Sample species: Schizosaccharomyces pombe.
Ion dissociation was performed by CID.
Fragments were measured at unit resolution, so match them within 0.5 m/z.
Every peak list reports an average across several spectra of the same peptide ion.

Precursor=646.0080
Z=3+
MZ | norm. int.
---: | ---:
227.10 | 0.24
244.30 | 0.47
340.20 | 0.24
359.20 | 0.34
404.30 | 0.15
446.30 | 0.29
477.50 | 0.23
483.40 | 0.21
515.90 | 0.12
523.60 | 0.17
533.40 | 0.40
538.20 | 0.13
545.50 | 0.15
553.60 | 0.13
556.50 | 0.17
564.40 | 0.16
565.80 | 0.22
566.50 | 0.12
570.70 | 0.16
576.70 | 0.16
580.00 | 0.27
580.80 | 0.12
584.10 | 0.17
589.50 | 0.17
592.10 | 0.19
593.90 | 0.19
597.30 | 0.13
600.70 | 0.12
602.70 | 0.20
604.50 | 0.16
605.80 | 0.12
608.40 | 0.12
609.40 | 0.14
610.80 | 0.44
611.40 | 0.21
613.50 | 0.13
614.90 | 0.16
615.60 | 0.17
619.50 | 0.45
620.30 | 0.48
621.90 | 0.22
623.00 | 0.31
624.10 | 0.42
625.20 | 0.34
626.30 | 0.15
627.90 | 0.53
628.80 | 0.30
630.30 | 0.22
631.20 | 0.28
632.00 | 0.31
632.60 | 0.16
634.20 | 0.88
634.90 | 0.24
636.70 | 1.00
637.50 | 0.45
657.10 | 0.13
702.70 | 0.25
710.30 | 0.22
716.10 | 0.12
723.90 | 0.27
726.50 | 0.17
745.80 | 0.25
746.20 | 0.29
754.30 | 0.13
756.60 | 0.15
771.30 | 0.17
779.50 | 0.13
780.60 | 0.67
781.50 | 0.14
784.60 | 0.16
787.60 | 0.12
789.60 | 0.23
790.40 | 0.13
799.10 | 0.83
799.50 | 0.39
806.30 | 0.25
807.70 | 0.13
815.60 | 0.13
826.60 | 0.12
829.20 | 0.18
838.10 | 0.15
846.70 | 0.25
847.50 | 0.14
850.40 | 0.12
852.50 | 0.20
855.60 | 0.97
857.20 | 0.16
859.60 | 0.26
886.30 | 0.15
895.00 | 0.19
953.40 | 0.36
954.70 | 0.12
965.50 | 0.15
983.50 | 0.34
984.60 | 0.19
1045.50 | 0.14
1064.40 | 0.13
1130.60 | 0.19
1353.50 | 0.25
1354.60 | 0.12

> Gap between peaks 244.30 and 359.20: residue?
That is a gap of 114.90, so it matches aspartate (D) (residue mass 115.03).

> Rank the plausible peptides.
- IIIPTSTGSIFC(+57.02)LSSDPK	99%

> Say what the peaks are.
244.30,y2 +PK
359.20,y3 +D
446.30,y4 +S
533.40,y5 +S
806.30,y7 +C(+57.02)L
953.40,y8 +F
605.80,y11^2 +GSI
799.10,y15^2
855.60,y16^2 +I
340.20,b3 +III
726.50,b7
983.50,b10 +GSI
1130.60,b11 +F
565.80,b11^2
702.70,b13^2 +C(+57.02)L
746.20,b14^2 +S
789.60,b15^2 +S
780.60,b15-H2O^2
227.10,b2 or y2-NH3
984.60,b10 iso1

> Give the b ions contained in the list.
b3, b7, b10, b11, b13, b14 and b15.